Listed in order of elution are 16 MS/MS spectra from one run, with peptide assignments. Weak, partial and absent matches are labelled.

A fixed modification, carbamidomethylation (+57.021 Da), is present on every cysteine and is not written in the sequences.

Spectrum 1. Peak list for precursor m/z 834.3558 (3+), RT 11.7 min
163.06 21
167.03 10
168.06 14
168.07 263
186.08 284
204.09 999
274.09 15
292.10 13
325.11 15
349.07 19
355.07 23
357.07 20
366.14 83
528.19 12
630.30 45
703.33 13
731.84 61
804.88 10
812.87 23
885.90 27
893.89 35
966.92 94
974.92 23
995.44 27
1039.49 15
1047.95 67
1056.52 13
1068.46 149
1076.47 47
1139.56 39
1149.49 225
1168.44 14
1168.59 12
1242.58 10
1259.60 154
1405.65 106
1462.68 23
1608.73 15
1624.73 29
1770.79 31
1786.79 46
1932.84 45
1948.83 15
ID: unidentified

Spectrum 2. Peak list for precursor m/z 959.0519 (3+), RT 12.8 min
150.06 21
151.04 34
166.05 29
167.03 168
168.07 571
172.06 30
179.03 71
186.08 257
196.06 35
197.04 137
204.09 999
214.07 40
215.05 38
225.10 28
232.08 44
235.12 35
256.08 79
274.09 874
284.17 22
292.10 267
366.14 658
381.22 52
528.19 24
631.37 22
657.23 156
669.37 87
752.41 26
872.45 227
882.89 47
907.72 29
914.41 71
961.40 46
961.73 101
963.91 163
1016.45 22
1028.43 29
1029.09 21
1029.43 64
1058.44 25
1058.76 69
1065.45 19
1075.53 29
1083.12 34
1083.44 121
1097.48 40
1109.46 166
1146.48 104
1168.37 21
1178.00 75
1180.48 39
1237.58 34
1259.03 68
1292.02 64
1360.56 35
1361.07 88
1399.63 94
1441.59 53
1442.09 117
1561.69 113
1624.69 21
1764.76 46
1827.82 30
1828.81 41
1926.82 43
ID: NECFLSHK with an N-glycan of about 1841 Da, composition not settled (0.90)
Ions assigned:
ion	m/z
ox HexNAc	204.09
ox NeuAc-H2O	274.09
ox HexHexNAc	366.14
ox HexNAc-2H2O	168.07
ox NeuAc	292.10
ox HexNAc-H2O	186.08
Y5²⁺	963.91
ox HexHexNAcNeuAc	657.23
Y4²⁺	882.89
Y4	1764.76
Y5	1926.82
int. SH	225.10
ox Hex2HexNAc	528.19
y2	284.17
y5	631.37

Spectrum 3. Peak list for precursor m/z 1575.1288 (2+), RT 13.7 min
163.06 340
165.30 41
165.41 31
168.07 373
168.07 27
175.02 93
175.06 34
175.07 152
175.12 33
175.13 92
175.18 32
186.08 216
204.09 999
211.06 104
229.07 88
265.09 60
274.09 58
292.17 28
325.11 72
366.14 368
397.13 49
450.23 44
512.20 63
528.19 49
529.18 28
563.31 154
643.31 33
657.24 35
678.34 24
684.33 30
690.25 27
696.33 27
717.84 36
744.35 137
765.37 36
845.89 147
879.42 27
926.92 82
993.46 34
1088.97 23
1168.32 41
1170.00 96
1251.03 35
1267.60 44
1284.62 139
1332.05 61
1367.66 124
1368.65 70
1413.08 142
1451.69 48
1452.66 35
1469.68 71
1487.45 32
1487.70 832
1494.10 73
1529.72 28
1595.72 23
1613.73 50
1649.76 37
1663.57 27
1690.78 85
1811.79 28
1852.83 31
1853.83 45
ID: YKNNSDISSTR with an N-glycan of about 1865 Da, composition not settled (0.90)
Ions assigned:
ion	m/z
ox HexNAc	204.09
Y1	1487.70
ox HexNAc-2H2O	168.07
ox HexHexNAc	366.14
ox HexNAc-H2O	186.08
y5	563.31
int. SS	175.07
Y2²⁺	845.89
Y0	1284.62
Y1²⁺	744.35
Y2	1690.78
Y3²⁺	926.92
ox Hex2HexNAc	528.19
Y3 isotope	1853.83
y4	450.23
y7	765.37
y9	993.46
y1	175.12
Y3	1852.83
b2	292.17
y8	879.42
y6	678.34
Y5²⁺	1088.97

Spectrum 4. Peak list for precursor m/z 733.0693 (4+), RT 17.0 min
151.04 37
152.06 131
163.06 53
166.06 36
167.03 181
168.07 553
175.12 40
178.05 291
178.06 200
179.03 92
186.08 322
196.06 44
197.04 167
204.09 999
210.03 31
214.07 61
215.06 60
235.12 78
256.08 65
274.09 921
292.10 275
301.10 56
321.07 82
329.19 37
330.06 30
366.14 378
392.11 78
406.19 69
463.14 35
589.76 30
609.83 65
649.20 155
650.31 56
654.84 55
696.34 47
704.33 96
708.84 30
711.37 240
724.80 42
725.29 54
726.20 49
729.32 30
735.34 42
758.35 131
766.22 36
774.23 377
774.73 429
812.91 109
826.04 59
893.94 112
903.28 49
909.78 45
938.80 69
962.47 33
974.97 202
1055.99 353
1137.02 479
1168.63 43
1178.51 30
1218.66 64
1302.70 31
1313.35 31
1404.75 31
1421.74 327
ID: KKN(HexNAc3Hex5NeuAc1)ITLDCAR (0.90)
Ions assigned:
ion	m/z
ox HexNAc	204.09
ox NeuAc-H2O	274.09
ox HexNAc-2H2O	168.07
ox HexHexNAc	366.14
Y5²⁺	1055.99
Y1	1421.74
ox HexNAc-H2O	186.08
ox NeuAc	292.10
Y1²⁺	711.37
Y4²⁺	974.97
Y3²⁺	893.94
Y2²⁺	812.91
Y5³⁺	704.33
y3	406.19
Y0²⁺	609.83
Y0	1218.66
Y4³⁺	650.31
y6	735.34
y1	175.12
y8	962.47

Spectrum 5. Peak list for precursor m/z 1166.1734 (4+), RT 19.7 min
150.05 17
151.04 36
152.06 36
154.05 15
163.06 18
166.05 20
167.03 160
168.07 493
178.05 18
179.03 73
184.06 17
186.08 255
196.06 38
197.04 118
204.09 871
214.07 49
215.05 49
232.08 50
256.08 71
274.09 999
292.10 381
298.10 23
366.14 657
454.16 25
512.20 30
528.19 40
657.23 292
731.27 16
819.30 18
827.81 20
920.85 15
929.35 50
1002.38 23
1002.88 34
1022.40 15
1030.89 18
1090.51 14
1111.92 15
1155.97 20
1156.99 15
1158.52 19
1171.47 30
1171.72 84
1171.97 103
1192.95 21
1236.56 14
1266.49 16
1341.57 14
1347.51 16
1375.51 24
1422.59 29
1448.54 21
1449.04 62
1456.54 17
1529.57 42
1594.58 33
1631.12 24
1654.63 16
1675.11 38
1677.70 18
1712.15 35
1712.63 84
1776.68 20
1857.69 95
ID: CHEGN(HexNAc5Hex6Fuc1NeuAc3)GTFECGACR (0.90)
Ions assigned:
ion	m/z
ox NeuAc-H2O	274.09
ox HexNAc	204.09
ox HexHexNAc	366.14
ox HexNAc-2H2O	168.07
ox NeuAc	292.10
ox HexHexNAcNeuAc	657.23
ox HexNAc-H2O	186.08
Y1	1857.69
Y1²⁺	929.35
b3²⁺	214.07
ox Hex2HexNAc	528.19
Y1+Fuc²⁺ isotope	1002.88
y10	1171.47
ox HexHexNAcFuc	512.20
b2	298.10
Y1+Fuc²⁺	1002.38
Y4²⁺	1192.95
Y0²⁺	827.81
Y2²⁺	1030.89
Y0	1654.63
Y3²⁺	1111.92

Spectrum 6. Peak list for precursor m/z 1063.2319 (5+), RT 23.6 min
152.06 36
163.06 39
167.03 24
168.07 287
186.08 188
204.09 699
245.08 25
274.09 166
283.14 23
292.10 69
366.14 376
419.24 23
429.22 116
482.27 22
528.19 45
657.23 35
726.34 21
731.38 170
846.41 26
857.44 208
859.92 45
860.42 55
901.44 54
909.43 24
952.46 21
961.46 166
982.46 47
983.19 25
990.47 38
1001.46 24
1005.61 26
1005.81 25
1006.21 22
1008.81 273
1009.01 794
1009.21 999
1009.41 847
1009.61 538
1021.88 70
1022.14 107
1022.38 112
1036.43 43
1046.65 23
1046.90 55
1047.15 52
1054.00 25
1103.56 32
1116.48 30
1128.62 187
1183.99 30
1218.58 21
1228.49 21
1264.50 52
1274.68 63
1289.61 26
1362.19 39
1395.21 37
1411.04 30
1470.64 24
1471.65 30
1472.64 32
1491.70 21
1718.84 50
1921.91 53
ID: INTTADEKDPTNPFR with an N-glycan of about 3592 Da, composition not settled, taking the precursor as the M+1 isotope peak (0.90)
Ions assigned:
ion	m/z
ox HexNAc	204.09
ox HexHexNAc	366.14
ox HexNAc-2H2O	168.07
ox HexNAc-H2O	186.08
y6	731.38
ox NeuAc-H2O	274.09
Y1²⁺	961.46
ox NeuAc	292.10
Y0²⁺ isotope	860.42
Y1	1921.91
Y0	1718.84
Y0²⁺	859.92
ox Hex2HexNAc	528.19
ox HexHexNAcNeuAc	657.23
y9	1103.56
y11	1289.61
y7	846.41
y3	419.24
y10	1218.58
y13	1491.70

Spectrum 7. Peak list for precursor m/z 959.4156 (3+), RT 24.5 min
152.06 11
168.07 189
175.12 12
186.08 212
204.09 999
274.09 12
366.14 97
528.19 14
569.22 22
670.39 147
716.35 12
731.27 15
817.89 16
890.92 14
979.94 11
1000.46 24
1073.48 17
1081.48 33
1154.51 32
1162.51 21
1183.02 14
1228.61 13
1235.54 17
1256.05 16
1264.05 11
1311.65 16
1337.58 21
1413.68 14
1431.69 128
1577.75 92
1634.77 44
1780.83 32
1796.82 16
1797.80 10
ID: EN(HexNAc5Hex3Fuc1)ISDPTSPLR (0.90)
Ions assigned:
ion	m/z
ox HexNAc	204.09
ox HexNAc-H2O	186.08
ox HexNAc-2H2O	168.07
y6	670.39
Y1	1431.69
ox HexHexNAc	366.14
Y1+Fuc	1577.75
Y2	1634.77
Y2+Fuc	1780.83
Y3	1796.82
Y2²⁺	817.89
Y2+Fuc²⁺	890.92
ox Hex2HexNAc	528.19
Y0	1228.61
Y1²⁺	716.35
y1	175.12
Y4²⁺	979.94

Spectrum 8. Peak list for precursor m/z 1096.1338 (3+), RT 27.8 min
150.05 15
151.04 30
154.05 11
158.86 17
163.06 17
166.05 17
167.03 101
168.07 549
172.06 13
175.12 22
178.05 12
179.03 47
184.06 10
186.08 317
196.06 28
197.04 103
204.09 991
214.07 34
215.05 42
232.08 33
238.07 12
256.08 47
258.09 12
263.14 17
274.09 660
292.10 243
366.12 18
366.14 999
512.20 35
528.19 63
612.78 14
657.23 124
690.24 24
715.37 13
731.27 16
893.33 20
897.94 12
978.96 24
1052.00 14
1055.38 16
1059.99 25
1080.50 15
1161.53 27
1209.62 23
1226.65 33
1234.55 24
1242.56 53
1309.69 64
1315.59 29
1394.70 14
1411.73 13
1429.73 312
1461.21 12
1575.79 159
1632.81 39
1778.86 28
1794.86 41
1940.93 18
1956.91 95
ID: VYVYALN(HexNAc4Hex5Fuc1NeuAc1)QTR (0.90)
Ions assigned:
ion	m/z
ox HexHexNAc	366.14
ox HexNAc	204.09
ox NeuAc-H2O	274.09
ox HexNAc-2H2O	168.07
ox HexNAc-H2O	186.08
Y1	1429.73
ox NeuAc	292.10
Y1+Fuc	1575.79
ox HexHexNAcNeuAc	657.23
Y4	1956.91
ox Hex2HexNAc	528.19
Y3	1794.86
Y2	1632.81
ox HexHexNAcFuc	512.20
Y0	1226.65
Y2+Fuc	1778.86
Y5²⁺	1059.99
Y4²⁺	978.96
y1	175.12
b2	263.14
Y1²⁺	715.37
Y3²⁺	897.94

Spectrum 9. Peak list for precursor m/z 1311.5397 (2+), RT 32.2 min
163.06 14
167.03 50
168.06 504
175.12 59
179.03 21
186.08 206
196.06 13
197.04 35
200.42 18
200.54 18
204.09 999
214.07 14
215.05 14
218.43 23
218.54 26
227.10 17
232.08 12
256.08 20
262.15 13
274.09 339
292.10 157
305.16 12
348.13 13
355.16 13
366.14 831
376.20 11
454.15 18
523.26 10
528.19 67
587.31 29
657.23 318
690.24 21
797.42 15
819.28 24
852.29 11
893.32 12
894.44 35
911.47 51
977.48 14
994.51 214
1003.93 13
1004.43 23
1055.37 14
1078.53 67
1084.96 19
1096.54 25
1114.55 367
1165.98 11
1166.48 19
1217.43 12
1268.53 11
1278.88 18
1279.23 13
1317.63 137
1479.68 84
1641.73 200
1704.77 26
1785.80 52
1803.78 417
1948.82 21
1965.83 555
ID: N(HexNAc3Hex5NeuAc1)GSLFAFR (0.90)
Ions assigned:
ion	m/z
ox HexNAc	204.09
ox HexHexNAc	366.14
ox HexNAc-2H2O	168.06
Y5	1803.78
Y1	1114.55
ox NeuAc-H2O	274.09
ox HexHexNAcNeuAc	657.23
ox HexNAc-H2O	186.08
Y4	1641.73
ox NeuAc	292.10
Y2	1317.63
Y3	1479.68
ox Hex2HexNAc	528.19
y1	175.12
Y0	911.47
y7	797.42
b4-NH3	355.16
y2-NH3	305.16
y3-NH3	376.20
y4-NH3	523.26

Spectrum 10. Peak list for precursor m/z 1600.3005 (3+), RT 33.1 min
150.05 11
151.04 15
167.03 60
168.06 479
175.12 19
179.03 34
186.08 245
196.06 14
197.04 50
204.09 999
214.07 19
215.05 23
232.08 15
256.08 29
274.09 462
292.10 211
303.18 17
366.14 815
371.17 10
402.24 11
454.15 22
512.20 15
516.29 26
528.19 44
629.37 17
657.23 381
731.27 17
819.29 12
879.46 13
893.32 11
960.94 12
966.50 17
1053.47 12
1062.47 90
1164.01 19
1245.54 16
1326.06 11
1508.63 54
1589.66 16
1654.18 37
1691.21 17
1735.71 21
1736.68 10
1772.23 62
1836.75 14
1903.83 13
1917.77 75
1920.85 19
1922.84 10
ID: QNQCFYNSSYLNVQR and an N-glycan of composition HexNAc5Hex7Fuc1NeuAc2 (+2878.015 Da), position not fixed by the fragments (0.90)
Ions assigned:
ion	m/z
ox HexNAc	204.09
ox HexHexNAc	366.14
ox HexNAc-2H2O	168.06
ox NeuAc-H2O	274.09
ox HexHexNAcNeuAc	657.23
ox HexNAc-H2O	186.08
ox NeuAc	292.10
Y1²⁺	1062.47
ox Hex2HexNAc	528.19
y4	516.29
y1	175.12
Y0	1920.85
Y2²⁺	1164.01
y8	966.50
y2	303.18
y5	629.37
ox HexHexNAcFuc	512.20
y7	879.46
Y0²⁺	960.94
y3	402.24
Y4²⁺	1326.06
b3	371.17

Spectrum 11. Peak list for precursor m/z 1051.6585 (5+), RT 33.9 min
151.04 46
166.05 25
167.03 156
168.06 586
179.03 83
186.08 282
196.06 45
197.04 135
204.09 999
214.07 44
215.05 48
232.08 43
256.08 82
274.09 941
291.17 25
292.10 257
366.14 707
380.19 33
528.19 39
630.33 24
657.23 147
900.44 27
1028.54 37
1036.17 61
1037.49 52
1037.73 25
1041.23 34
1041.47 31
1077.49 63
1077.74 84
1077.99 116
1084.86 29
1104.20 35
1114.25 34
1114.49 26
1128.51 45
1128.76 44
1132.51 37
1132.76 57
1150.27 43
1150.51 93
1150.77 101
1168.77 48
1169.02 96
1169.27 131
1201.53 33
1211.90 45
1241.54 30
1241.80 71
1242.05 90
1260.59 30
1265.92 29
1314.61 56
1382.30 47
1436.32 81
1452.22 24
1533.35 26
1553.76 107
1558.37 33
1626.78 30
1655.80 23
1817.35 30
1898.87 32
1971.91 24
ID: ELHHLQEQN(HexNAc4Hex5Fuc1NeuAc2)VSNAFLDKGEFYIGSK (0.90)
Ions assigned:
ion	m/z
ox HexNAc	204.09
ox NeuAc-H2O	274.09
ox HexHexNAc	366.14
ox HexNAc-2H2O	168.06
ox HexNAc-H2O	186.08
ox NeuAc	292.10
ox HexHexNAcNeuAc	657.23
Y1²⁺	1553.76
Y1³⁺	1036.17
Y4³⁺	1211.90
ox Hex2HexNAc	528.19
y9	1028.54
b3	380.19
Y4²⁺	1817.35
Y1+Fuc²⁺	1626.78
Y1+Fuc³⁺	1084.86
Y5³⁺	1265.92
y8	900.44
y3	291.17
Y0²⁺	1452.22
b5	630.33

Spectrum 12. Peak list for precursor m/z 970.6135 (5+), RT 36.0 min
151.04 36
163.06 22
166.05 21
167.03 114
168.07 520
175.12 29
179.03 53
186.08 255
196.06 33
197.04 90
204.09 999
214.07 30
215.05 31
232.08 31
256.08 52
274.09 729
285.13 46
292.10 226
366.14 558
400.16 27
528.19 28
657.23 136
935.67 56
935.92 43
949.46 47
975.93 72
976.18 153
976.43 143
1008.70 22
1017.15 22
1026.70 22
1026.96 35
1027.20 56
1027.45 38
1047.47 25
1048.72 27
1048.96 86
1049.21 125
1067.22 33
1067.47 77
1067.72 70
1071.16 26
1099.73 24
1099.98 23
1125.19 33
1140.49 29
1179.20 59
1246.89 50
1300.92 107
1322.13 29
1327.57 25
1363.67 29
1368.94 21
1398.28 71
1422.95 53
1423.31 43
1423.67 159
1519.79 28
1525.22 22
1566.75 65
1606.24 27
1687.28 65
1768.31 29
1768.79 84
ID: unknown

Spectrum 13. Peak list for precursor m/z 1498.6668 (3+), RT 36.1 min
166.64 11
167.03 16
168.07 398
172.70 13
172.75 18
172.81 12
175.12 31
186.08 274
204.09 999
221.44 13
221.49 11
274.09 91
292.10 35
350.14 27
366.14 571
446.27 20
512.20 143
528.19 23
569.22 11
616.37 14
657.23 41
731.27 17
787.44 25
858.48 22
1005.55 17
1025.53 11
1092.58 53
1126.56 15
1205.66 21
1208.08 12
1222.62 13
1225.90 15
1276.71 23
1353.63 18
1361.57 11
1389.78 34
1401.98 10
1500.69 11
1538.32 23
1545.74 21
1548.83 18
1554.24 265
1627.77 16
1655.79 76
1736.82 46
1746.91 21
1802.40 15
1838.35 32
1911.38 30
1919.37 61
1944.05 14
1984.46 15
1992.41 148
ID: no confident match

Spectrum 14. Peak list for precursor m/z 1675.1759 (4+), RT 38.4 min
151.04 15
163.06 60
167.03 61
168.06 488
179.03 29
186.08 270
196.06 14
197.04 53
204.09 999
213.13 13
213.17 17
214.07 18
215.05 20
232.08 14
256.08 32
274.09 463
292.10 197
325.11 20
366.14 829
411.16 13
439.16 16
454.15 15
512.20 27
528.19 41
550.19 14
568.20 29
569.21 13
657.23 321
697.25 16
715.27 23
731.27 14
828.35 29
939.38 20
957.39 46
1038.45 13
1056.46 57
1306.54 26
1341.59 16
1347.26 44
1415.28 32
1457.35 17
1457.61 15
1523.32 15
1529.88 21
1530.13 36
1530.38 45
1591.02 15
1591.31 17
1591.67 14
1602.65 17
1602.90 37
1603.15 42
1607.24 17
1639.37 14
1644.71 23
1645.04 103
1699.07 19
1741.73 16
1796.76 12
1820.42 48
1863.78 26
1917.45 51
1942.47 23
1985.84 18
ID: unknown

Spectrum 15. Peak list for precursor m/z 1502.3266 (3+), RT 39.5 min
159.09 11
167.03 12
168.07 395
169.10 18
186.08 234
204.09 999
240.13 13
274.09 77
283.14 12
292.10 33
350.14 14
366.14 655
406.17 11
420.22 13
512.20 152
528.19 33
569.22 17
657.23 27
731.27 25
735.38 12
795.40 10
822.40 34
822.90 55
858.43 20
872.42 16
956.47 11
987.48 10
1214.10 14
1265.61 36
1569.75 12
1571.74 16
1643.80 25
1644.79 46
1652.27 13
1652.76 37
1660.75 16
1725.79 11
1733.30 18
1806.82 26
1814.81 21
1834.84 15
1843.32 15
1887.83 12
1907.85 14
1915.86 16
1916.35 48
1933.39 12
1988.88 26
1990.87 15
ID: none found

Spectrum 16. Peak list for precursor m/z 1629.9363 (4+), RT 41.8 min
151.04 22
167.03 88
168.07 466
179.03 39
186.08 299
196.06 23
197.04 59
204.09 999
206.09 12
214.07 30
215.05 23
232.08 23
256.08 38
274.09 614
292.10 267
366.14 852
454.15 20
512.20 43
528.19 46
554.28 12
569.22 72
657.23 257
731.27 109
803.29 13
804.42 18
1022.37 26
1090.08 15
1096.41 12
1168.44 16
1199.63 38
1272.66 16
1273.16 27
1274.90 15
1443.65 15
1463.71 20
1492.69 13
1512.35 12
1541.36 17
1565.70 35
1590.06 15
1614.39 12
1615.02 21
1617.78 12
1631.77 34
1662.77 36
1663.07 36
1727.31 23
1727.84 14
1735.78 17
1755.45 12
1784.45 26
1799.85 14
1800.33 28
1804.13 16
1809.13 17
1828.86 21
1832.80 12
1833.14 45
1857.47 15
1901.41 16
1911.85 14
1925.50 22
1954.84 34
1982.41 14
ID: no confident match

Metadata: Protease used: trypsin. Dissociation method: HCD.